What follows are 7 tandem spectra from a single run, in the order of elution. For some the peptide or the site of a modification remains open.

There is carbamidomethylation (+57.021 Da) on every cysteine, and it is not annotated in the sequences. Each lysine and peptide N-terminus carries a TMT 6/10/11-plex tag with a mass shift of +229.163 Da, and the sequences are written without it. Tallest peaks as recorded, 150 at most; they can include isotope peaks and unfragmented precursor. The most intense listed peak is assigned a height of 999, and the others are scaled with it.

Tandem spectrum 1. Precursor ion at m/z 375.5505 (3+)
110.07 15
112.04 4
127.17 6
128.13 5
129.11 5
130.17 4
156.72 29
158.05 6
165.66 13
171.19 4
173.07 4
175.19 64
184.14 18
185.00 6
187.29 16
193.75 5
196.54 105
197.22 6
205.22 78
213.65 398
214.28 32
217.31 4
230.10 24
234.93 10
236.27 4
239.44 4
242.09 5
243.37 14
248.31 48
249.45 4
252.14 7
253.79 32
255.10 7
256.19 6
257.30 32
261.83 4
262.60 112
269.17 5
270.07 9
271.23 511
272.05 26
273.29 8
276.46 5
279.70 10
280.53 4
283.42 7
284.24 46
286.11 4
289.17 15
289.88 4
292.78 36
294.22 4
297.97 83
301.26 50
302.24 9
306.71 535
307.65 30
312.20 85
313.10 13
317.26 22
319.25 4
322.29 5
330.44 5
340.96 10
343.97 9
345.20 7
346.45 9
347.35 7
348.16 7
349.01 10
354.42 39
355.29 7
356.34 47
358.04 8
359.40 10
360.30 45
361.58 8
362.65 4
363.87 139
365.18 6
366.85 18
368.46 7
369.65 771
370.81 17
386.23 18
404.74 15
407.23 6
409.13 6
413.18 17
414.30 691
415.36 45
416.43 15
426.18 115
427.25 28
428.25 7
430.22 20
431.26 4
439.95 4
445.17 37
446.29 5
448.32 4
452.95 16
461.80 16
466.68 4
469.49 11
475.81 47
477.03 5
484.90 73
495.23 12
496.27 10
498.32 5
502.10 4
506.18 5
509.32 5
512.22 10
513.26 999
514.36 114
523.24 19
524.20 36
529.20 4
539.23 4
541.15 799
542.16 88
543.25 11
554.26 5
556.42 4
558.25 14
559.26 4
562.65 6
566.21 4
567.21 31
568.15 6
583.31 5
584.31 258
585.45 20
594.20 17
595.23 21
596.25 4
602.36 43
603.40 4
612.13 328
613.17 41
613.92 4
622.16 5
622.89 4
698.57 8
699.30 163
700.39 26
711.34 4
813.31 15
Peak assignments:
| m/z | ion |
|---|---|
| 175.19 | y1 |
| 312.20 | y2 |
| 426.18 | y3 |
| 213.65 | y3++ |
| 541.15 | y4 |
| 271.23 | y4++ |
| 612.13 | y5 |
| 306.71 | y5++ |
| 356.34 | y6++ |
| 301.26 | b1 |
| 414.30 | b2 |
| 513.26 | b3 |
| 584.31 | b4 |
| 292.78 | b4++ |
| 699.30 | b5 |
| 475.81 | b7++ |
| 262.60 | y4-NH3++ or y4-H2O++ |
| 369.65 | precursor-H2O+++ |
| 415.36 | b2 isotope |
| 427.25 | y3 isotope |
| 514.36 | b3 isotope |
| 542.16 | y4 isotope |
| 585.45 | b4 isotope |
| 613.17 | y5 isotope |
| 700.39 | b5 isotope |
Possible identities:
- ALVAN(deam)NHR [confident]
Backbone bonds with an ion: 7 of 7

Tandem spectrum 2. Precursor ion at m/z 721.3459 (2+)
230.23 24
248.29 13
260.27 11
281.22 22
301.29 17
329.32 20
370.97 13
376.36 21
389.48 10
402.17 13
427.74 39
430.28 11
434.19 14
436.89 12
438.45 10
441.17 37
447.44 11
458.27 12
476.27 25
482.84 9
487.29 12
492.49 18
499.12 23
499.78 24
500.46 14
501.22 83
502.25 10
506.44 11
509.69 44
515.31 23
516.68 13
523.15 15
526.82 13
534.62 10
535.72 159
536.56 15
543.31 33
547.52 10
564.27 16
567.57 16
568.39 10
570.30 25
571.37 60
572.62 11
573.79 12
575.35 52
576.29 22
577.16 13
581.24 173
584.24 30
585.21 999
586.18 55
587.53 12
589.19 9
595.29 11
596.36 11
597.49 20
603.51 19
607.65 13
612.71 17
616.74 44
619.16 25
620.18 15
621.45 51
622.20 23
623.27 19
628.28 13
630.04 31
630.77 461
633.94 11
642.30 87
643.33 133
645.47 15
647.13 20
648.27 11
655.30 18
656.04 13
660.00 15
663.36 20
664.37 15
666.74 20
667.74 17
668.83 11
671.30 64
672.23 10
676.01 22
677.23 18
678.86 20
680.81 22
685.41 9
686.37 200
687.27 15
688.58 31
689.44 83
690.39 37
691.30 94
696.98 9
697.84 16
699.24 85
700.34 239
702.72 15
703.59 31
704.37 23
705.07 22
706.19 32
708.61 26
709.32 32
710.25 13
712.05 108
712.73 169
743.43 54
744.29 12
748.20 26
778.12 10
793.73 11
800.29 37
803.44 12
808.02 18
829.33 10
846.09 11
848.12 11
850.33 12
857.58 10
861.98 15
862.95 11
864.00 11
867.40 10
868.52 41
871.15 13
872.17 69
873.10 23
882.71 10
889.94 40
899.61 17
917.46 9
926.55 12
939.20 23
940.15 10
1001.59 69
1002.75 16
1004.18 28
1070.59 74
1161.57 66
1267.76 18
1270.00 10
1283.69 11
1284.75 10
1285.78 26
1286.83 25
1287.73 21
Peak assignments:
| m/z | ion |
|---|---|
| 281.22 | y2 |
| 570.30 | y4 |
| 699.24 | y5 |
| 800.29 | y6 |
| 571.37 | b4 |
| 642.30 | b5 |
| 743.43 | b6 |
| 1001.59 | b8 |
| 1161.57 | b9 |
| 543.31 | a4 |
| 712.05 | precursor-H2O++ |
| 744.29 | b6 isotope |
| 1002.75 | b8 isotope |
Possible identities:
- GGNIATEECVY [probable]
Backbone bonds with an ion: 6 of 10

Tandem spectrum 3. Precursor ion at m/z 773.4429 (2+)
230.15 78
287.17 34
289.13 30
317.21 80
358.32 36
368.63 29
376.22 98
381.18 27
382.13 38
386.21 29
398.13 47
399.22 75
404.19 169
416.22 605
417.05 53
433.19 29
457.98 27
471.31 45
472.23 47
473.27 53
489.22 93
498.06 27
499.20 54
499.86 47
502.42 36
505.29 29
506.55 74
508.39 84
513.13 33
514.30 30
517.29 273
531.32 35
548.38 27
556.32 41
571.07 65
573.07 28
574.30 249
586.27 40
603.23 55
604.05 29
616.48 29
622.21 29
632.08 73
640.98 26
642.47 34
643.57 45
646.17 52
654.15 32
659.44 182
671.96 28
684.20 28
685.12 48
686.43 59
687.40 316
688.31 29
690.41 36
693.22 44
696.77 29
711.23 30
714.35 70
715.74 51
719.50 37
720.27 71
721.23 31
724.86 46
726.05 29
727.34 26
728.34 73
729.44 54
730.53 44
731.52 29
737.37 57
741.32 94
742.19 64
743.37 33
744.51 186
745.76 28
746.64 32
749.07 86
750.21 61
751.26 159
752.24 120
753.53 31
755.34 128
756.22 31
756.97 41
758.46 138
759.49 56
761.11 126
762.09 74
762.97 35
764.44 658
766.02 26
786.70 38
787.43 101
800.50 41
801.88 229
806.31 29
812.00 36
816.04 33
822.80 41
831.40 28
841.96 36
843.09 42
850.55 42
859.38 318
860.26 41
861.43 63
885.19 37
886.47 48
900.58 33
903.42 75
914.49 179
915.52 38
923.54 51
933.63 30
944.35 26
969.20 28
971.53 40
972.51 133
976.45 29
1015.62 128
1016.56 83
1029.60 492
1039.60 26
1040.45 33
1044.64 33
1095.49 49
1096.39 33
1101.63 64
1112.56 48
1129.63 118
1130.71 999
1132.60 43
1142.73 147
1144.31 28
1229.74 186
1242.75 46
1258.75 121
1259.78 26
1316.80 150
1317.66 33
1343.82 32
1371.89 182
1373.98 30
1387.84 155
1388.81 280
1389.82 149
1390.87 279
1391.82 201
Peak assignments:
| m/z | ion |
|---|---|
| 416.22 | y3 |
| 531.32 | y4 |
| 859.38 | y8 |
| 972.51 | y9 |
| 1029.60 | y10 |
| 1142.73 | y11 |
| 1229.74 | y12 |
| 317.21 | b1 |
| 404.19 | b2 |
| 517.29 | b3 |
| 574.30 | b4 |
| 687.40 | b5 |
| 744.51 | b6 |
| 914.49 | b8 |
| 1015.62 | b9 |
| 1130.71 | b10 |
| 1258.75 | b11 |
| 1371.89 | b12 |
| 386.21 | b2-H2O |
| 499.20 | b3-H2O |
| 556.32 | b4-H2O |
| 1112.56 | b10-H2O |
| 289.13 | a1 |
| 376.22 | a2 |
| 489.22 | a3 |
| 659.44 | a5 |
| 764.44 | precursor-H2O++ |
| 417.05 | y3 isotope |
| 688.31 | b5 isotope |
| 860.26 | y8 isotope |
| 915.52 | b8 isotope |
| 1016.56 | b9 isotope |
| 1259.78 | b11 isotope |
Possible identities:
- SSIGLGGLTDQLR [confident]
Backbone bonds with an ion: 11 of 12

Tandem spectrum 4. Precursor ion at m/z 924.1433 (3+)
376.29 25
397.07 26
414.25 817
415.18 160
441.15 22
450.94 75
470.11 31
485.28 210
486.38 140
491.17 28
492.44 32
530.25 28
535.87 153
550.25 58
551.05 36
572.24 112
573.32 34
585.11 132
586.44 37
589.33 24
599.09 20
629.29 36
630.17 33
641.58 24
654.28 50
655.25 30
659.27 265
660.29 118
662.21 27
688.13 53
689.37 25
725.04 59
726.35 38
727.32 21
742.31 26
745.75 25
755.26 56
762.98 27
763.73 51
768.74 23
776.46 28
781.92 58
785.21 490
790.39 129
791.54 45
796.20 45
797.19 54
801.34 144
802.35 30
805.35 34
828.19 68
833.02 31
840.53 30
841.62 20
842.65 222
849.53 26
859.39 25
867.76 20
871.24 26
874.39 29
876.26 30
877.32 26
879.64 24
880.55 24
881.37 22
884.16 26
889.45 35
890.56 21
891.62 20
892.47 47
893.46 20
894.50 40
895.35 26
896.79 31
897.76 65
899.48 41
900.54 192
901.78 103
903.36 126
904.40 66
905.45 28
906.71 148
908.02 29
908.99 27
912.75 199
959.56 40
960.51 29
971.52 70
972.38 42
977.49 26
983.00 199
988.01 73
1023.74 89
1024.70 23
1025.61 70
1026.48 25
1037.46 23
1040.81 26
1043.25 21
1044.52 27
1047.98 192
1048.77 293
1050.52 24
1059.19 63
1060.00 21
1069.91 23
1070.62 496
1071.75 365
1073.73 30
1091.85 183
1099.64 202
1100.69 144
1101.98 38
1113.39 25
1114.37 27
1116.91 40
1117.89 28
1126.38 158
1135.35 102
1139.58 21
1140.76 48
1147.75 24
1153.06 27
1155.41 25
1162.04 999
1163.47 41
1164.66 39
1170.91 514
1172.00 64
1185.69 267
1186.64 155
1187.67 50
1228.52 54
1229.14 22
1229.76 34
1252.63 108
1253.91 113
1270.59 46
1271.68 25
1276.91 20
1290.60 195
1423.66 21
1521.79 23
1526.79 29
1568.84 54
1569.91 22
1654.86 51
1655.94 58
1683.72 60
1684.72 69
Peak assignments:
| m/z | ion |
|---|---|
| 414.25 | y4 |
| 485.28 | y5 |
| 572.24 | y6 |
| 659.27 | y7 |
| 589.33 | b3 |
| 801.34 | b5 |
| 900.54 | b6 |
| 971.52 | b7 |
| 1070.62 | b8 |
| 535.87 | b8++ |
| 1185.69 | b9 |
| 1654.86 | b13 |
| 983.00 | b16++ |
| 1099.64 | b18++ |
| 1253.91 | b22-H2O++ |
| 415.18 | y4 isotope |
| 573.32 | y6 isotope |
| 660.29 | y7 isotope |
| 802.35 | b5 isotope |
| 972.38 | b7 isotope |
| 1071.75 | b8 isotope |
| 1186.64 | b9 isotope |
| 1655.94 | b13 isotope |
Possible identities:
- EDDVIVAVDPNEEPVLM(ox)SSAPAAR via the M+1 peak [likely]
- EDDVIVAVDPN(deam)EEPVLM(ox)SSAPAAR [unlikely]
A deamidated peptide is hard to tell from a heavier isotope of the unmodified one.

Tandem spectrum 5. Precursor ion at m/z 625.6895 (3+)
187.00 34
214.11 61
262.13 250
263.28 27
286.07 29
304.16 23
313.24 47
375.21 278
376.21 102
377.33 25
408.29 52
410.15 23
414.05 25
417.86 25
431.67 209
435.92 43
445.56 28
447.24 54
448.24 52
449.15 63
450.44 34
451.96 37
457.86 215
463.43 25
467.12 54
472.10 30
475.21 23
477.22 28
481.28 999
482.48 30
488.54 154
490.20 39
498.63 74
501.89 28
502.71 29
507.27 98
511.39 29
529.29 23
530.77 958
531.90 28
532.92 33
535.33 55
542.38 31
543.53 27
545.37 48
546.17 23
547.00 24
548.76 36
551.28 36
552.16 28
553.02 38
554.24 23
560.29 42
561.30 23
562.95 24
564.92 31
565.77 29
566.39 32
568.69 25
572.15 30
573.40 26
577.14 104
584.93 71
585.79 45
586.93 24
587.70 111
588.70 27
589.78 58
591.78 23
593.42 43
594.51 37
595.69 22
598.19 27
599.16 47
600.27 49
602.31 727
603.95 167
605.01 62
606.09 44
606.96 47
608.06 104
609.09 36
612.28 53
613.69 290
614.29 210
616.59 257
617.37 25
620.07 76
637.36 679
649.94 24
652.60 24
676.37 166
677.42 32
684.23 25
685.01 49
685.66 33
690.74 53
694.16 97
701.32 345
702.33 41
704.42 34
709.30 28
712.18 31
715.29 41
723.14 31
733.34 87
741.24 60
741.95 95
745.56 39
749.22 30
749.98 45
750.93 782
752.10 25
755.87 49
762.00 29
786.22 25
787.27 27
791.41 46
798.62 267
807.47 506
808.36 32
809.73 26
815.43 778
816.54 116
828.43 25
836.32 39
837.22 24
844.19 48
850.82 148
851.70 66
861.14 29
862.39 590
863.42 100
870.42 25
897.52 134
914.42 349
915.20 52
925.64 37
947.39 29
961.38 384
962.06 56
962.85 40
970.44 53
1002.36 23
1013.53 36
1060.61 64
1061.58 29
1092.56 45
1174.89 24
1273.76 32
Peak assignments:
| m/z | ion |
|---|---|
| 262.13 | y2 |
| 375.21 | y3 |
| 602.31 | y5 |
| 701.32 | y6 |
| 815.43 | y7 |
| 914.42 | y8 |
| 457.86 | y8++ |
| 1013.53 | y9 |
| 507.27 | y9++ |
| 577.14 | b3 |
| 676.37 | b4 |
| 733.34 | b5 |
| 862.39 | b6 |
| 431.67 | b6++ |
| 961.38 | b7 |
| 481.28 | b7++ |
| 1060.61 | b8 |
| 530.77 | b8++ |
| 587.70 | b9++ |
| 637.36 | b10++ |
| 694.16 | b11++ |
| 750.93 | b12++ |
| 807.47 | b13++ |
| 850.82 | b14++ |
| 897.52 | y8-NH3 |
| 741.95 | b12-H2O++ |
| 798.62 | b13-H2O++ |
| 376.21 | y3 isotope |
| 677.42 | b4 isotope |
| 702.33 | y6 isotope |
| 816.54 | y7 isotope |
| 863.42 | b6 isotope |
| 1061.58 | b8 isotope |
Possible identities:
- FAEVGEVVNVNIISR [confident]
Backbone bonds with an ion: 12 of 14

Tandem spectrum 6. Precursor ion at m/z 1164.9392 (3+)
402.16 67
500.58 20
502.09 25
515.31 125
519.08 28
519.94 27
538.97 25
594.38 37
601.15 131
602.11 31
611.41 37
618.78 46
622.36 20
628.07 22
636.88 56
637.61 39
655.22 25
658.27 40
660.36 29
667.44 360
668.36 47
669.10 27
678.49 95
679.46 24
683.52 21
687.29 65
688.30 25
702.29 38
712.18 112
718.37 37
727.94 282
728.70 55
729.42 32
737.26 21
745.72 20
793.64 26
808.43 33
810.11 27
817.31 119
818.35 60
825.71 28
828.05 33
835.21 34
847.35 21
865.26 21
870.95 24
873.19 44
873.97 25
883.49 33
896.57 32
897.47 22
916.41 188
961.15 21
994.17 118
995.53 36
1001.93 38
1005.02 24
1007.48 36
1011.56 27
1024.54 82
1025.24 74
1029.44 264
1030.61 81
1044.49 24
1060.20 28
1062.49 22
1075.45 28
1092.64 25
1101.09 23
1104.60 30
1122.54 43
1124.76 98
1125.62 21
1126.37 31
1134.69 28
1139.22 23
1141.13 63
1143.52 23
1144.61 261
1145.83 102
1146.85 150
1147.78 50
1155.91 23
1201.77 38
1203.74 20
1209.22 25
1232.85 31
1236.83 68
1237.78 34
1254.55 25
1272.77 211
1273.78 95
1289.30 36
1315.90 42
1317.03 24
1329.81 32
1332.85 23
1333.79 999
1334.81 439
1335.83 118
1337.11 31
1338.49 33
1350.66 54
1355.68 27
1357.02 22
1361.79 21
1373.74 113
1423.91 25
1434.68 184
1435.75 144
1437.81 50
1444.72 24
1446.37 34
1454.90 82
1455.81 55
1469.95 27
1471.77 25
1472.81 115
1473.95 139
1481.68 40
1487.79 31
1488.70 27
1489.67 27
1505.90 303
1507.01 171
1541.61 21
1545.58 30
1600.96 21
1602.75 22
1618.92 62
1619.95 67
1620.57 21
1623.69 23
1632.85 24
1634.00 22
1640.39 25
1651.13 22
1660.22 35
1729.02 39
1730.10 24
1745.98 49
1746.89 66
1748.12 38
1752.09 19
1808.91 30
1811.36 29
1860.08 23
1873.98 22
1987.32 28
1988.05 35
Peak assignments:
| m/z | ion |
|---|---|
| 611.41 | y5 |
| 712.18 | y6 |
| 896.57 | y8 |
| 1024.54 | y9 |
| 1333.79 | y12 |
| 667.44 | y12++ |
| 1434.68 | y13 |
| 1505.90 | y14 |
| 1618.92 | y15 |
| 1746.89 | y16 |
| 1860.08 | y17 |
| 601.15 | b4 |
| 702.29 | b5 |
| 817.31 | b6 |
| 916.41 | b7 |
| 515.31 | b8++ |
| 1144.61 | b9 |
| 1272.77 | b11 |
| 1373.74 | b12 |
| 1472.81 | b13 |
| 1632.85 | b14 |
| 1745.98 | b15 |
| 1873.98 | b16 |
| 994.17 | b17++ |
| 1011.56 | b8-H2O |
| 1454.90 | b13-H2O |
| 1029.44 | b8 or b18++ |
| 602.11 | b4 isotope |
| 818.35 | b6 isotope |
| 897.47 | y8 isotope |
| 1273.78 | b11 isotope |
| 1334.81 | y12 isotope |
| 1435.75 | y13 isotope |
| 1507.01 | y14 isotope |
| 1619.95 | y15 isotope |
| 1634.00 | b14 isotope |
Possible identities:
- NASVTDVIDGATVCIQIATPPDQAITAHIDR via the M+1 peak [confident]
Backbone bonds with an ion: 19 of 30

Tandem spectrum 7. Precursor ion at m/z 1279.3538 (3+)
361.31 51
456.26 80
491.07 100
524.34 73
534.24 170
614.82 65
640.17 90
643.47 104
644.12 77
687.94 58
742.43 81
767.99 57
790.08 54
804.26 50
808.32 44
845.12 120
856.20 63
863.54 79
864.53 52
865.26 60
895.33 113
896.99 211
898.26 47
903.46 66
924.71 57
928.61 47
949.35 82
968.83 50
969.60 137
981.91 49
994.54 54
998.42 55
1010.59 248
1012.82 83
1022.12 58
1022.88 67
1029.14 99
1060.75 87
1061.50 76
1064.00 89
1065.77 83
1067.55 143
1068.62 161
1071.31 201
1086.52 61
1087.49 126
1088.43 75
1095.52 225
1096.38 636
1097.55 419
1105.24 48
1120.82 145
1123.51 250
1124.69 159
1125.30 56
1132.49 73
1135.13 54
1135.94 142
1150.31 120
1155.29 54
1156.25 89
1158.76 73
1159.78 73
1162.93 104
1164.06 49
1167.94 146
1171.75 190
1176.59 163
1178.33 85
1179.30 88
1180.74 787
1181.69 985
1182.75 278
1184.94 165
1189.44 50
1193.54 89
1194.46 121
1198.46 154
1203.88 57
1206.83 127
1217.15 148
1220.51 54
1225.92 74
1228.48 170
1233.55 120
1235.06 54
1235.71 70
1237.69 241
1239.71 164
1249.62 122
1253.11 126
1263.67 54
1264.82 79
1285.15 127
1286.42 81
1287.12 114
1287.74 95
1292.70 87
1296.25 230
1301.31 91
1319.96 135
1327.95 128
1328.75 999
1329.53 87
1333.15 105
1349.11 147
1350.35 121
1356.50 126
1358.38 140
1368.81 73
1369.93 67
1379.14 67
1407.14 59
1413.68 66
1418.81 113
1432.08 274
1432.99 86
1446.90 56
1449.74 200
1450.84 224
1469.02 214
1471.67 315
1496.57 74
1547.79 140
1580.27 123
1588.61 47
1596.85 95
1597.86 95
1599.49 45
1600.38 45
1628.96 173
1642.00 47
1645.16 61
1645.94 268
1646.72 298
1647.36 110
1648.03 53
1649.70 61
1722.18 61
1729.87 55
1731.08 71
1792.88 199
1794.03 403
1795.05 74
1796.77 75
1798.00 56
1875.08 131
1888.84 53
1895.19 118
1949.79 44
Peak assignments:
| m/z | ion |
|---|---|
| 808.32 | y5 |
| 895.33 | y6 |
| 1010.59 | y7 |
| 1123.51 | y8 |
| 1792.88 | y14 |
| 896.99 | y14++ |
| 1095.52 | y18++ |
| 1193.54 | y20++ |
| 1547.79 | y27++ |
| 1729.87 | y30++ |
| 643.47 | b3 |
| 742.43 | b4 |
| 1067.55 | b7 |
| 534.24 | b7++ |
| 1180.74 | b8 |
| 1449.74 | b11 |
| 1645.94 | b13 |
| 1022.12 | b17++ |
| 1599.49 | b28++ |
| 1596.85 | y12 or y28++ |
| 1124.69 | y8 isotope |
| 1450.84 | b11 isotope |
Possible identities:
- FHEVPEVIPATPVPAQTPVTQMLIDSGLM(ox)DK via the M+1 peak [probable]
Backbone bonds with an ion: 13 of 30

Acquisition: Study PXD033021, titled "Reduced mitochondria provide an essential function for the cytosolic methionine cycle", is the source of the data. The sample comes from Paratrimastix pyriformis. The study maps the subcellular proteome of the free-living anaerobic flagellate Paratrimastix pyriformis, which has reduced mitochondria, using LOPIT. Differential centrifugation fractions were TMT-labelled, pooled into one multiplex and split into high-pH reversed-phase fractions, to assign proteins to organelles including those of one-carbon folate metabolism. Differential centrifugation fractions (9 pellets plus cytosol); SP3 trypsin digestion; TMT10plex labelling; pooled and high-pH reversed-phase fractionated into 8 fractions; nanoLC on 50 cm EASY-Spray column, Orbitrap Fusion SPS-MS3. Sample details: material: cells; tmt channels: differential centrifugation subcellular fractions (LOPIT). The digest was prepared with trypsin. Acquisition details: instrument Orbitrap Fusion, fragmentation CID. MS2 resolution: low (0.5 m/z tolerance).